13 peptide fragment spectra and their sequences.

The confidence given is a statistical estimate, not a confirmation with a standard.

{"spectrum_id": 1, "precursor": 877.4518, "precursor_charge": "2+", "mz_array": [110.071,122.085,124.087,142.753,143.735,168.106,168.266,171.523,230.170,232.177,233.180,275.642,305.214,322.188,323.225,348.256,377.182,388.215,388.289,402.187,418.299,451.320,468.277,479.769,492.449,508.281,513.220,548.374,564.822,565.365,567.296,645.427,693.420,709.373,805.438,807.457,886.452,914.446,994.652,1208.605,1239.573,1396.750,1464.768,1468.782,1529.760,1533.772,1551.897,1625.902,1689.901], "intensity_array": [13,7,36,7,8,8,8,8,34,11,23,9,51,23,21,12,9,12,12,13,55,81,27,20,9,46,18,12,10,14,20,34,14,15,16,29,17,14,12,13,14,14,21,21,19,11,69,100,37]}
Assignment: [+304.2071]-LC[+45.9877]M[+15.9949]SLM[+15.9949]QNK[+304.2071]
Confidence: 90%
Other possibilities: -
Fragment ions:
| m/z | ion |
|---|---|
| 451.32 | y(1) |
| 418.30 | b(1) |
| 305.21 | whole tag |
| 567.30 | b(2) |
| 886.45 | a(5) |
| 565.37 | y(2) |
| 914.45 | b(5) |
| 693.42 | y(3) |

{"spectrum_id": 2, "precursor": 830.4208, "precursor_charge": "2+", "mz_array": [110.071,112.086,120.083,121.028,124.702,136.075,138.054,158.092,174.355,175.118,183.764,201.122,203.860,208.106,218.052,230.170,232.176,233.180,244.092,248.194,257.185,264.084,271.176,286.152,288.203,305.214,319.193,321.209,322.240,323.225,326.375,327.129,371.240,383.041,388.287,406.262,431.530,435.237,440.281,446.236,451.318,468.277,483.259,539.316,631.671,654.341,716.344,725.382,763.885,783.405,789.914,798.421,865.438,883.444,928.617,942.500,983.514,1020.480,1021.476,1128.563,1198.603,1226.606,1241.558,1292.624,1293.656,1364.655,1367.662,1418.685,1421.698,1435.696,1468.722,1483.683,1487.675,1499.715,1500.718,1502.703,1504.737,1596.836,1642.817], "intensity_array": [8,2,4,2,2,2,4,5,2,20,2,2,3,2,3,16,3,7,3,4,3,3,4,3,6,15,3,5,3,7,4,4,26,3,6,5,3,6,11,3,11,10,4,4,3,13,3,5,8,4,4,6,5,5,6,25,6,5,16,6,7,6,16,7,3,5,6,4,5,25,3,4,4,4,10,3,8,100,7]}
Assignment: (tmtpro)-YADAGTVQDM(ox)LR
Confidence: 99%
Other possibilities: -
Modifications: a TMTpro tag on the N-terminus and oxidation on M10
Theoretical neutral mass: 1658.8259 Da
Precursor mass error: +0.7 ppm
Bond coverage: 8 of 11
Fragment ions:
| m/z | ion |
|---|---|
| 371.24 | y(3)-CH4SO |
| 942.50 | y(9)-CH4SO |
| 175.12 | y(1) |
| 305.21 | whole tag |
| 654.34 | b(3) |
| 440.28 | a(1) |
| 468.28 | b(1) |
| 435.24 | y(3) |
| 798.42 | precursor-CH4SO++ |
| 1128.56 | y(11)-CH4SO |
| 288.20 | y(2) |
| 883.44 | b(6) |
| 865.44 | b(6)-H2O |
| 158.09 | y(1)-NH3 |
| 725.38 | b(4) |
| 271.18 | y(2)-NH3 |
| 539.32 | b(2) |
| 136.08 | Y immonium |
| 112.09 | R-NH3 immonium |

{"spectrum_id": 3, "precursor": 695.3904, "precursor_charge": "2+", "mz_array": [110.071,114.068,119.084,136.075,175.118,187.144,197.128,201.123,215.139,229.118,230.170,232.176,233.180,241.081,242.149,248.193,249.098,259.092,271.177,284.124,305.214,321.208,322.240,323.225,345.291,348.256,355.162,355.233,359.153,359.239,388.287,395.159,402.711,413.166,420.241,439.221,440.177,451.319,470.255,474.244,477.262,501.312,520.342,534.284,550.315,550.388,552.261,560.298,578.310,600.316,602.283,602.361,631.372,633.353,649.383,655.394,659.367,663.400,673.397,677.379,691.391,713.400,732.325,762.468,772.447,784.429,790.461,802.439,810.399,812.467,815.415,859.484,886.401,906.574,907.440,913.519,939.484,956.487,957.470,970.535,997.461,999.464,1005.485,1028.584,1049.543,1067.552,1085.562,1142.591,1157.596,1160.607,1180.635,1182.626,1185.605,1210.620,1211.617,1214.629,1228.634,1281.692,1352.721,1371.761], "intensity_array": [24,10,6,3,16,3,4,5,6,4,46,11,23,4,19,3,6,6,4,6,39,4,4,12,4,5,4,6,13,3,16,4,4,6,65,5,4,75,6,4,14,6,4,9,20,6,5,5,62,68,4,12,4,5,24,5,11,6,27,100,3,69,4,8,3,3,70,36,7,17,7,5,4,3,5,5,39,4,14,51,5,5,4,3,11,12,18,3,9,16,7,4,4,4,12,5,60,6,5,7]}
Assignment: [+304.2071]-DGTVLC[+45.9877]K[+304.2071]
Confidence: 90%
Other possibilities: -
Fragment ions:
| m/z | ion |
|---|---|
| 677.38 | b(4) |
| 451.32 | y(1) |
| 790.46 | b(5) |
| 713.40 | y(3) |
| 600.32 | y(2) |
| 420.24 | b(1) |
| 578.31 | b(3) |
| 970.54 | y(6) |
| 305.21 | whole tag |
| 649.38 | a(4) |
| 550.32 | a(3) |
| 812.47 | y(4) |
| 477.26 | b(2) |
| 659.37 | b(4)-H2O |
| 762.47 | a(5) |
| 560.30 | b(3)-H2O |
| 913.52 | y(5) |
| 201.12 | internal TV |
| 772.45 | b(5)-H2O |

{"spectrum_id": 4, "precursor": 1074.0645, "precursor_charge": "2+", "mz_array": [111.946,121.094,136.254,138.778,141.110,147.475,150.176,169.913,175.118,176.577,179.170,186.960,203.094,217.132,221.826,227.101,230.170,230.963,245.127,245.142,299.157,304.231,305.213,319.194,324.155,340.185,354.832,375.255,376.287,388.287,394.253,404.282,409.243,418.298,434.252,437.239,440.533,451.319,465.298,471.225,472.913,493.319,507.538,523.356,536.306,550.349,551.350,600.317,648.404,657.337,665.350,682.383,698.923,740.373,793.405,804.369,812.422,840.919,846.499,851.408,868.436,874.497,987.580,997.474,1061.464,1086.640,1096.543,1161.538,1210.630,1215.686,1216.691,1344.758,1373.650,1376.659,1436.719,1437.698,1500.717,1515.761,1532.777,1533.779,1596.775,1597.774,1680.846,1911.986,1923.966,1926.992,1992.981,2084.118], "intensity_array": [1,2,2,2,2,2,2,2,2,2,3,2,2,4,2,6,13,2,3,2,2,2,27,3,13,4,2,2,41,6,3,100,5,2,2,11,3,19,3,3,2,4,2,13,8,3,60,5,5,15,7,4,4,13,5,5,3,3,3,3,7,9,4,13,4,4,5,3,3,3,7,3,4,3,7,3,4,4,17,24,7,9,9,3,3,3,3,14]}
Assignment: [+304.2071]-VFPPEIVEQM[+15.9949]GC[+45.9877]K[+304.2071]
Confidence: 90%
Other possibilities: -
Fragment ions:
| m/z | ion |
|---|---|
| 404.28 | b(1) |
| 551.35 | b(2) |
| 376.29 | a(1) |
| 305.21 | whole tag |
| 1533.78 | y(11)-CH4SO 13C |
| 451.32 | y(1) |
| 1532.78 | y(11)-CH4SO |
| 657.34 | y(3) |
| 740.37 | y(4)-CH4SO |
| 997.47 | y(6)-CH4SO |
| 523.36 | a(2) |
| 324.16 | internal PPE |
| 437.24 | internal PPEI |
| 874.50 | b(5) |
| 1597.77 | y(11) 13C |
| 536.31 | internal PPEIV |
| 665.35 | internal PPEIVE |
| 1596.78 | y(11) |
| 868.44 | y(5)-CH4SO |
| 227.10 | internal PE |
| 1096.54 | y(7)-CH4SO |
| 804.37 | y(4) |
| 648.40 | b(3) |
| 600.32 | y(2) |
| 987.58 | b(6) |
| 1061.46 | y(6) |
| 217.13 | internal FP-CO |
| 1086.64 | b(7) |
| 340.19 | internal PEI |
| 1215.69 | b(8) |
| 245.13 | internal FP |
| 846.50 | a(5) |
| 471.23 | internal FPPE |

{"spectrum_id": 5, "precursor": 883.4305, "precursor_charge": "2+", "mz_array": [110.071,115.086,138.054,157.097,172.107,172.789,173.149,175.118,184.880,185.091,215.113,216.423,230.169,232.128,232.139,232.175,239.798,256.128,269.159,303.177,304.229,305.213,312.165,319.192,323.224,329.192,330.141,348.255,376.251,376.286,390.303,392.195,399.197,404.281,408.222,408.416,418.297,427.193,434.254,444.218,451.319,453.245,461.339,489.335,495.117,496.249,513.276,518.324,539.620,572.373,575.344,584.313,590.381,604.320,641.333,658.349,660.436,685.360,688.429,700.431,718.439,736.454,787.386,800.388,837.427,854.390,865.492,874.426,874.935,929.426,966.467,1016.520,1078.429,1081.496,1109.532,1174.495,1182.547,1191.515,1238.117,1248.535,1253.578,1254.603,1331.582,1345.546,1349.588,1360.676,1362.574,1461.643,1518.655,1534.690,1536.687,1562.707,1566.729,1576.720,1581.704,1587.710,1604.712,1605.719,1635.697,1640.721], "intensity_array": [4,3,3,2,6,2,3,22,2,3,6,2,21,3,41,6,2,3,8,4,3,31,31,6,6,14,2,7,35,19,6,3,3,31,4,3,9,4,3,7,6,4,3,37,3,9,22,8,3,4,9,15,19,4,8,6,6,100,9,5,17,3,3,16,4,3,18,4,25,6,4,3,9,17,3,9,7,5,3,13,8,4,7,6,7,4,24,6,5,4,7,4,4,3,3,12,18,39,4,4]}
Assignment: [+304.2071]-VNGLC[+45.9877]EDTAPSPGR
Confidence: 90%
Other possibilities: -
Fragment ions:
| m/z | ion |
|---|---|
| 685.36 | y(7) |
| 232.14 | y(2) |
| 312.17 | y(3)-NH3 |
| 305.21 | whole tag |
| 404.28 | b(1) |
| 1362.57 | y(13) |
| 513.28 | y(5) |
| 175.12 | y(1) |
| 376.29 | a(1) |
| 1081.50 | b(7) |
| 800.39 | y(8) |
| 584.31 | y(6) |
| 329.19 | y(3) |
| 1248.54 | y(12) |
| 496.25 | y(5)-NH3 |
| 575.34 | b(3) |
| 1078.43 | y(10) |
| 688.43 | b(4) |
| 1253.58 | b(9) |
| 518.32 | b(2) |
| 1182.55 | b(8) |
| 1345.55 | y(13)-NH3 |
| 660.44 | a(4) |
| 215.11 | y(2)-NH3 |
| 929.43 | y(9) |
| 1191.52 | y(11) |
| 837.43 | b(5) |
| 874.43 | precursor-H2O++ |
| 966.47 | b(6) |
| 185.09 | internal PS |
| 495.12 | internal C[+45.9877]EDT |
| 399.20 | y(4)-NH3 |
| 256.13 | internal APS |
| 157.10 | internal PS-CO |

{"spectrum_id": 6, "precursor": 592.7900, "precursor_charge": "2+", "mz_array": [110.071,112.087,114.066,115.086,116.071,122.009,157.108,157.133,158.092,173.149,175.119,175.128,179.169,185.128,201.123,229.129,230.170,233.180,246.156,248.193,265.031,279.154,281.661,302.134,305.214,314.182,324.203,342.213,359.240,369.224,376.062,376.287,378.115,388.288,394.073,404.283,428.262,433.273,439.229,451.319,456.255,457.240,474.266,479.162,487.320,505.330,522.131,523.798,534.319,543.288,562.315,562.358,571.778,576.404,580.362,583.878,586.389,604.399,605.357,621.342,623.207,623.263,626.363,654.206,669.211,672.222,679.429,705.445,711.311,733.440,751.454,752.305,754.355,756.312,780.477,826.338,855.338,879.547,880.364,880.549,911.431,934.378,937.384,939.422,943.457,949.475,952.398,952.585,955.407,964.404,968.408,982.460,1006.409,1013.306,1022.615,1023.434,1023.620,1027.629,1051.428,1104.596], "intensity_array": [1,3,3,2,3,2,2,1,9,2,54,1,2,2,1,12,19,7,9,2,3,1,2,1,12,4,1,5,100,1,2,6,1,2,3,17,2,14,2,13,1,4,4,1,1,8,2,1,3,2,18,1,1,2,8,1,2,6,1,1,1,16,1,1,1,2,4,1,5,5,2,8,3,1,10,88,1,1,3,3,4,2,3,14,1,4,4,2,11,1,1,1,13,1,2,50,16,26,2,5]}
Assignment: [+304.2071]-QEC[+45.9877]DIAR
Confidence: 90%
Other possibilities: -
Fragment ions:
| m/z | ion |
|---|---|
| 359.24 | y(3) |
| 826.34 | b(4) |
| 175.12 | y(1) |
| 562.32 | b(2) |
| 623.26 | y(5) |
| 939.42 | b(5) |
| 433.27 | b(1) |
| 305.21 | whole tag |
| 229.13 | y(2)-NH3 |
| 158.09 | y(1)-NH3 |
| 246.16 | y(2) |
| 752.31 | y(6) |
| 711.31 | b(3) |
| 342.21 | y(3)-NH3 |
| 457.24 | y(4)-NH3 |
| 474.27 | y(4) |
| 911.43 | a(5) |
| 394.07 | internal EC[+45.9877]D |
| 112.09 | R-NH3 immonium |
| 265.03 | internal C[+45.9877]D |
| 534.32 | a(2) |
| 185.13 | internal IA |
| 157.11 | y(1)-H2O |
| 376.06 | internal EC[+45.9877]D-H2O |
| 378.12 | internal C[+45.9877]DI |
| 157.13 | internal IA-CO |
| 456.26 | y(4)-H2O |

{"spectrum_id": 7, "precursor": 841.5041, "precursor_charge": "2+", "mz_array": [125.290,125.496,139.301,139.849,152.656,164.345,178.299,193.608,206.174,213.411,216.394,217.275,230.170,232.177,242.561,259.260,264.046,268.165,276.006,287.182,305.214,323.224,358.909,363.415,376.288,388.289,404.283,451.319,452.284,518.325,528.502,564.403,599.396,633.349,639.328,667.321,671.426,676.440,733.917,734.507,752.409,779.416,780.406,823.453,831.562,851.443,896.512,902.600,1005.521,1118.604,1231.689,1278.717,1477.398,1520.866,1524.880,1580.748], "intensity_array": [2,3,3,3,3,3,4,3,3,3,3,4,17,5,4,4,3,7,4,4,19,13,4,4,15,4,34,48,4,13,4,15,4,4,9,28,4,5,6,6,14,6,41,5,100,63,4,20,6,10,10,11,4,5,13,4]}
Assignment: [+304.2071]-VNC[+45.9877]LAPGLIK[+304.2071]
Confidence: 90%
Other possibilities: -
Fragment ions:
| m/z | ion |
|---|---|
| 831.56 | y(5) |
| 851.44 | b(5) |
| 451.32 | y(1) |
| 780.41 | b(4) |
| 404.28 | b(1) |
| 667.32 | b(3) |
| 902.60 | y(6) |
| 305.21 | whole tag |
| 564.40 | y(2) |
| 376.29 | a(1) |
| 752.41 | a(4) |
| 518.33 | b(2) |
| 1278.72 | y(9) |
| 1231.69 | b(9) |
| 1118.60 | b(8) |
| 639.33 | a(3) |
| 268.17 | internal PGL |
| 734.51 | y(4) |
| 1005.52 | b(7) |
| 823.45 | a(5) |
| 264.05 | internal NC[+45.9877] |

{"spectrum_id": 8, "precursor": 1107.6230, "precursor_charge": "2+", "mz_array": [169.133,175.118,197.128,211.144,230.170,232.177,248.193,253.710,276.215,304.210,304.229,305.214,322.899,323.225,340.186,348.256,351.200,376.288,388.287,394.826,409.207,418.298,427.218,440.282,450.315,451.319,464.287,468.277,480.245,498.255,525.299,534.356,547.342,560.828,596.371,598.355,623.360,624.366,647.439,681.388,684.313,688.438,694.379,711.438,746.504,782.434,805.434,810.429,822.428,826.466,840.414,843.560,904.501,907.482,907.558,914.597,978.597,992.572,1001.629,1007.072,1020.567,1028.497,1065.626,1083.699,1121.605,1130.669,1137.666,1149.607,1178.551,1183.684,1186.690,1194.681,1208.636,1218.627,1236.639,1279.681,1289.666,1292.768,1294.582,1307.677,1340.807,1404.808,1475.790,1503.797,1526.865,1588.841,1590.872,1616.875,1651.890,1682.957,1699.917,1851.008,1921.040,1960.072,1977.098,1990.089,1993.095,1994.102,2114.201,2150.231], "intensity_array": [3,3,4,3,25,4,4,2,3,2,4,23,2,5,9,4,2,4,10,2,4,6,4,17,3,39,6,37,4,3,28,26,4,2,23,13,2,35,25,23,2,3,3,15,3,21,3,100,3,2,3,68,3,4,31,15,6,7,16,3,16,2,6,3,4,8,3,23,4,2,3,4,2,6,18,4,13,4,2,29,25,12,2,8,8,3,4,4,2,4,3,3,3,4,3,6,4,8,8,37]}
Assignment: (tmtpro)-YGVGEPLESAPVLM(ox)K(tmtpro)
Confidence: 99%
Other possibilities: -
Modifications: a TMTpro tag on the N-terminus, oxidation on M14 and a TMTpro tag on K15
Theoretical neutral mass: 2213.2263 Da
Precursor mass error: +2.3 ppm
Bond coverage: 13 of 14
Fragment ions:
| m/z | ion |
|---|---|
| 810.43 | b(5) |
| 843.56 | y(5)-CH4SO |
| 451.32 | y(1) |
| 468.28 | b(1) |
| 624.37 | b(3) |
| 907.56 | y(5) |
| 1307.68 | b(10) |
| 525.30 | b(2) |
| 534.36 | y(2)-CH4SO |
| 1340.81 | y(10)-CH4SO |
| 647.44 | y(3)-CH4SO |
| 305.21 | whole tag |
| 681.39 | b(4) |
| 1149.61 | b(8) |
| 596.37 | a(3) |
| 782.43 | a(5) |
| 1236.64 | b(9) |
| 440.28 | a(1) |
| 1020.57 | b(7) |
| 1001.63 | y(7)-CH4SO |
| 914.60 | y(6)-CH4SO |
| 711.44 | y(3) |
| 598.36 | y(2) |
| 1289.67 | b(10)-H2O |
| 1404.81 | y(10) |
| 340.19 | internal EPL |
| 1526.87 | y(12)-CH4SO |
| 1130.67 | y(8)-CH4SO |
| 1503.80 | b(12) |
| 992.57 | a(7) |
| 1065.63 | y(7) |
| 978.60 | y(6) |
| 1218.63 | b(9)-H2O |
| 1279.68 | a(10) |
| 1616.88 | b(13) |
| 907.48 | b(6) |
| 197.13 | internal PV |
| 1590.87 | y(12) |
| 427.22 | internal PLES |
| 1682.96 | y(14)-CH4SO |
| 1699.92 | b(14)-CH4SO |
| 169.13 | internal PV-CO |
| 498.26 | internal PLESA |
| 211.14 | internal PL |
| 746.50 | y(4)-CH4SO |

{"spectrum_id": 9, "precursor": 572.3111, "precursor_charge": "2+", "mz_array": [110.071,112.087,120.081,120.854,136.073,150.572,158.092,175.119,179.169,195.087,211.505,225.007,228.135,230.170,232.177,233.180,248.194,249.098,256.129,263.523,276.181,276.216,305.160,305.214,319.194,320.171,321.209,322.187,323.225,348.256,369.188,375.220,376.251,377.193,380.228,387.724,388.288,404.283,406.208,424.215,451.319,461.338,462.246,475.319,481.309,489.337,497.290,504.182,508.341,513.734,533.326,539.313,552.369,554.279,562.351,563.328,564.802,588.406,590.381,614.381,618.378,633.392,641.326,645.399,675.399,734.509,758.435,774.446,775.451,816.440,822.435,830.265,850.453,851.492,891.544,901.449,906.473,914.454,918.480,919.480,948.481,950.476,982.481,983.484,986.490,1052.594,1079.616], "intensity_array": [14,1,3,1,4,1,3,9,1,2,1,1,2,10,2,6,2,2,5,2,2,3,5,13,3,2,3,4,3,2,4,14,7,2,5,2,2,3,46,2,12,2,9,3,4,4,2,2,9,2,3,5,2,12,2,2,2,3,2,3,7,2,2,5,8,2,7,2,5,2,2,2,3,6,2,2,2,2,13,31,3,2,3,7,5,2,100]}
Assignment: (tmtpro)-ALEGM(ox)FR
Confidence: 90%
Other possibilities: -
Modifications: a TMTpro tag on the N-terminus and oxidation on M5
Theoretical neutral mass: 1142.6079 Da
Precursor mass error: -0.2 ppm
Bond coverage: 6 of 6
Fragment ions:
| m/z | ion |
|---|---|
| 305.21 | whole tag |
| 462.25 | y(4)-CH4SO |
| 175.12 | y(1) |
| 675.40 | b(4) |
| 758.44 | b(5)-CH4SO |
| 376.25 | b(1) |
| 618.38 | b(3) |
| 305.16 | y(2)-NH3 |
| 322.19 | y(2) |
| 489.34 | b(2) |
| 120.08 | F immonium |
| 158.09 | y(1)-NH3 |
| 822.44 | b(5) |
| 348.26 | a(1) |
| 590.38 | a(3) |
| 461.34 | a(2) |
| 112.09 | R-NH3 immonium |

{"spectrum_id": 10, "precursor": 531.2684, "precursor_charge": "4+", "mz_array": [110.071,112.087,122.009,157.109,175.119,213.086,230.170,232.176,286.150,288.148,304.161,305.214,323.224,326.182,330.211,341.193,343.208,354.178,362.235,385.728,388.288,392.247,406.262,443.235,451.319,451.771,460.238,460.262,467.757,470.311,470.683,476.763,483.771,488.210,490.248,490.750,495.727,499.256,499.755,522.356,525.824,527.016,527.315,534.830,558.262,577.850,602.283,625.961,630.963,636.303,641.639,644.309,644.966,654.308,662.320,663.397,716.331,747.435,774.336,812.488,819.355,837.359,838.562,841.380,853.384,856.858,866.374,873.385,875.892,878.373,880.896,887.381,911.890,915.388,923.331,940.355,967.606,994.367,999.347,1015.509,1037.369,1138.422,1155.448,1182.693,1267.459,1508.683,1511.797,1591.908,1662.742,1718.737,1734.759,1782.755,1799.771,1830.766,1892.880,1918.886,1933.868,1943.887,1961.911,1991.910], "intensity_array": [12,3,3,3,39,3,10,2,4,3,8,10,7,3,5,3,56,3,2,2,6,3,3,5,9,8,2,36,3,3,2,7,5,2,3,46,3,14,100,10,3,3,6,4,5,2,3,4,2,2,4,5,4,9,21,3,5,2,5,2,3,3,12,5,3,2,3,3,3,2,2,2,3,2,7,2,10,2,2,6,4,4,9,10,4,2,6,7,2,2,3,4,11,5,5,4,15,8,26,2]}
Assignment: [+304.2071]-TK[+304.2071]ETNC[+45.9877]ESDRER
Confidence: 90%
Other possibilities: -
Fragment ions:
| m/z | ion |
|---|---|
| 175.12 | y(1) |
| 460.26 | y(3) |
| 662.32 | y(5) |
| 838.56 | b(2) |
| 1182.69 | b(5) |
| 967.61 | b(3) |
| 305.21 | whole tag |
| 1155.45 | y(9) |
| 304.16 | y(2) |
| 923.33 | y(7)-NH3 |
| 644.31 | y(5)-H2O |
| 558.26 | y(4)-NH3 |
| 774.34 | y(6)-NH3 |
| 443.24 | y(3)-NH3 |
| 1037.37 | y(8)-NH3 |
| 1138.42 | y(9)-NH3 |
| 1267.46 | y(10)-NH3 |
| 534.83 | b(4)++ |
| 286.15 | y(2)-H2O |
| 112.09 | R-NH3 immonium |
| 527.02 | precursor-NH3++++ |
| 525.82 | b(4)-H2O++ |
| 288.15 | y(4)++ |
| 663.40 | internal K[+304.2071]ET |
| 406.26 | b(1) |
| 157.11 | y(1)-H2O |
| 470.68 | y(7)++ |
| 488.21 | internal ESDR |
| 940.36 | y(7) |

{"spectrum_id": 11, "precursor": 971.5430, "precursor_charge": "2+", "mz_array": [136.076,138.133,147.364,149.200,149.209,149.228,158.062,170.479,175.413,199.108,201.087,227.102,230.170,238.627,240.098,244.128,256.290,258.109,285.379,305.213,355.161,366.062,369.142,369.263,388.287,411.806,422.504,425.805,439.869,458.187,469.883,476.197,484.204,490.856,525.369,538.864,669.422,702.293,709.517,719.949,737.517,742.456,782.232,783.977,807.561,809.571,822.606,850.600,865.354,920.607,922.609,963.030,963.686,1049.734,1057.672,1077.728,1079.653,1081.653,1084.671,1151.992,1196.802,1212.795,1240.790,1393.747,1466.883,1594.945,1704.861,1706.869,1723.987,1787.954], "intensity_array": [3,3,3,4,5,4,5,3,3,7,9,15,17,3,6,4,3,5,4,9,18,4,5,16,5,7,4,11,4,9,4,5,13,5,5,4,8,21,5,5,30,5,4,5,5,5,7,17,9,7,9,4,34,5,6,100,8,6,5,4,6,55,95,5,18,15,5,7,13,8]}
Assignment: (tmtpro)-K(tmtpro)ILNYPEQEEA
Confidence: 99%
Other possibilities: -
Modifications: a TMTpro tag on the N-terminus and a TMTpro tag on K1
Theoretical neutral mass: 1941.0704 Da
Precursor mass error: +0.5 ppm
Bond coverage: 9 of 10
Fragment ions:
| m/z | ion |
|---|---|
| 1077.73 | b(4) |
| 1240.79 | b(5) |
| 1212.80 | a(5) |
| 963.69 | b(3) |
| 737.52 | b(1) |
| 702.29 | y(6) |
| 1466.88 | b(7) |
| 355.16 | internal PEQ |
| 850.60 | b(2) |
| 227.10 | internal PE |
| 1594.95 | b(8) |
| 1723.99 | b(9) |
| 484.20 | internal PEQE |
| 305.21 | whole tag |
| 201.09 | y(2)-H2O |
| 458.19 | y(4)-H2O |
| 865.35 | y(7) |
| 669.42 | b(6)++ |
| 199.11 | internal PE-CO |
| 822.61 | a(2) |
| 240.10 | internal EQ-H2O |
| 1049.73 | a(4) |
| 709.52 | a(1) |
| 258.11 | internal EQ |
| 476.20 | y(4) |
| 963.03 | precursor-NH3++ |
| 136.08 | Y immonium |

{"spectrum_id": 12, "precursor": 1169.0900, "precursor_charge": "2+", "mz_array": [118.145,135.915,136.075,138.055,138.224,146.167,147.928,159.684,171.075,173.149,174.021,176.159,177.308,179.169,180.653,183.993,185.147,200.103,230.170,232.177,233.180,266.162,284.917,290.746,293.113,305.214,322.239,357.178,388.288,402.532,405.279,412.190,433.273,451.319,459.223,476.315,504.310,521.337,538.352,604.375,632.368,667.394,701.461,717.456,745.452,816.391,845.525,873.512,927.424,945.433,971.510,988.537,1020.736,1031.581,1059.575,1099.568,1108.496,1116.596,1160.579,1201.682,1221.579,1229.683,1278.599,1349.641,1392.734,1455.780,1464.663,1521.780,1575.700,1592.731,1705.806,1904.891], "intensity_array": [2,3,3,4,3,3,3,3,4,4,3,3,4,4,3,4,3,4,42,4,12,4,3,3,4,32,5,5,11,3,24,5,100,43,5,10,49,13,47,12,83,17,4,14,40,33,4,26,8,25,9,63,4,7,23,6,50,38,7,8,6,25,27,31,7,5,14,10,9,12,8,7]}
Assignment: [+304.2071]-QAQLQDAGIYEC[+45.9877]ESK[+304.2071]
Confidence: 90%
Other possibilities: -
Fragment ions:
| m/z | ion |
|---|---|
| 433.27 | b(1) |
| 632.37 | b(3) |
| 988.54 | b(6) |
| 1108.50 | y(6) |
| 504.31 | b(2) |
| 538.35 | y(2) |
| 451.32 | y(1) |
| 745.45 | b(4) |
| 1116.60 | b(8) |
| 816.39 | y(4) |
| 305.21 | whole tag |
| 1349.64 | y(9) |
| 1278.60 | y(8) |
| 873.51 | b(5) |
| 945.43 | y(5) |
| 1229.68 | b(9) |
| 405.28 | a(1) |
| 1059.58 | b(7) |
| 667.39 | y(3) |
| 717.46 | a(4) |
| 1464.66 | y(10) |
| 604.38 | a(3) |
| 1592.73 | y(11) |
| 476.32 | a(2) |
| 1521.78 | b(11) |
| 1575.70 | y(11)-NH3 |
| 971.51 | b(6)-NH3 |
| 1201.68 | a(9) |
| 1705.81 | y(12) |
| 927.42 | y(5)-H2O |
| 1031.58 | a(7) |
| 1160.58 | precursor-NH3++ |
| 1392.73 | b(10) |
| 1904.89 | y(14) |
| 1221.58 | y(7) |
| 1099.57 | b(8)-NH3 |
| 357.18 | internal LQD |
| 200.10 | internal AQ |
| 293.11 | internal YE |
| 136.08 | Y immonium |

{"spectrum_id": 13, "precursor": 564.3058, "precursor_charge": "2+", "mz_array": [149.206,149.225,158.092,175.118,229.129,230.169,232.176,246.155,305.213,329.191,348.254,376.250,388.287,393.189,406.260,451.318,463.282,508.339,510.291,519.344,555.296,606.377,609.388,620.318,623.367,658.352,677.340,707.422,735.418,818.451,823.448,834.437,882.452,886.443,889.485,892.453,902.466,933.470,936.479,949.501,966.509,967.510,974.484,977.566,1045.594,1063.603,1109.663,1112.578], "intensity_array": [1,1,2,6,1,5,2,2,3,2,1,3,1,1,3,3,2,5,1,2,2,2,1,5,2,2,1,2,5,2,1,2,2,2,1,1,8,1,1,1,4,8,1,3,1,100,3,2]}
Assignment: (tmtpro)-TISEM(ox)AR
Confidence: 90%
Other possibilities: -
Modifications: a TMTpro tag on the N-terminus and oxidation on M5
Theoretical neutral mass: 1126.5977 Da
Precursor mass error: -0.6 ppm
Bond coverage: 6 of 6
Fragment ions:
| m/z | ion |
|---|---|
| 175.12 | y(1) |
| 735.42 | b(4) |
| 305.21 | whole tag |
| 406.26 | b(1) |
| 519.34 | b(2) |
| 329.19 | y(3)-CH4SO |
| 707.42 | a(4) |
| 246.16 | y(2) |
| 555.30 | precursor-H2O++ |
| 882.45 | b(5) |
| 658.35 | y(6)-CH4SO |
| 818.45 | b(5)-CH4SO |
| 606.38 | b(3) |
| 158.09 | y(1)-NH3 |
| 393.19 | y(3) |
| 889.49 | b(6)-CH4SO |
| 229.13 | y(2)-NH3 |

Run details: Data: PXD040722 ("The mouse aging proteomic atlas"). The sample under study is from Mus musculus. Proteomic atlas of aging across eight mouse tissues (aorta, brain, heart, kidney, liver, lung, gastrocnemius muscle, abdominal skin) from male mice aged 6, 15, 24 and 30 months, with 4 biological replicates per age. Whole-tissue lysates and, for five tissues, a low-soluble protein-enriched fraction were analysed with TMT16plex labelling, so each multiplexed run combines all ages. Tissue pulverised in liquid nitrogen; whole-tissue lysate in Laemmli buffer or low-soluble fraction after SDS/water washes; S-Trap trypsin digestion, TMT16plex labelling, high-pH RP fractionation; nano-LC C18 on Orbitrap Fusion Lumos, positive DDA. Digest: trypsin. The mass spectrometer was Orbitrap Fusion Lumos.